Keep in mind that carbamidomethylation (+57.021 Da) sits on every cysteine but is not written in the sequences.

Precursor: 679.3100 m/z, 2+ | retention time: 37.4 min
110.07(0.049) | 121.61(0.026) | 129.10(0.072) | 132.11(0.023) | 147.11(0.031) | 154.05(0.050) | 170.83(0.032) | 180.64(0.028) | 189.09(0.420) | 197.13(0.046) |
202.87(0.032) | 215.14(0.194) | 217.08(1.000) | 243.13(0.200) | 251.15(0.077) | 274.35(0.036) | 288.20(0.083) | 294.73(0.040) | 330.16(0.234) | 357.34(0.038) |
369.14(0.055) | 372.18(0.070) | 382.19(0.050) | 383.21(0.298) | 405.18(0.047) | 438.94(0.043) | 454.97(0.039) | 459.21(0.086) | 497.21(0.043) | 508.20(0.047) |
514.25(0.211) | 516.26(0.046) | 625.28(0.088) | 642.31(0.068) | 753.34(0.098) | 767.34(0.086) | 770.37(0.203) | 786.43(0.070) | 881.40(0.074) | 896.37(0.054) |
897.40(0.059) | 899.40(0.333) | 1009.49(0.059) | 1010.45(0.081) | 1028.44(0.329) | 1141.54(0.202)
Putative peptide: SELEEQQMHLN
Est. probability: 0.99
Modifications: none
Molecular formula: C55H88N16O22S
Theoretical neutral mass: 1356.5980 Da
Intensity explained: 79%
Backbone bonds with an ion: 7 of 10
Taxon: Homo sapiens
Neutral mass: 1356.605 Da
What each peak is:
m/z 383.21: y3
m/z 514.25: y4
m/z 642.31: y5
m/z 770.37: y6
m/z 899.40: y7
m/z 1028.44: y8
m/z 1141.54: y9
m/z 217.08: b2
m/z 330.16: b3
m/z 459.21: b4
m/z 497.21: y4-NH3
m/z 625.28: y5-NH3
m/z 753.34: y6-NH3
m/z 881.40: y7-H2O
m/z 1010.45: y8-H2O
m/z 189.09: a2
m/z 215.14: internal EL-CO
m/z 243.13: internal EL
m/z 251.15: internal HL
m/z 372.18: internal ELE
m/z 382.19: internal MHL
m/z 110.07: imm(H)

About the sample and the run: The sample under study is from Homo sapiens. Fragmentation technique: HCD.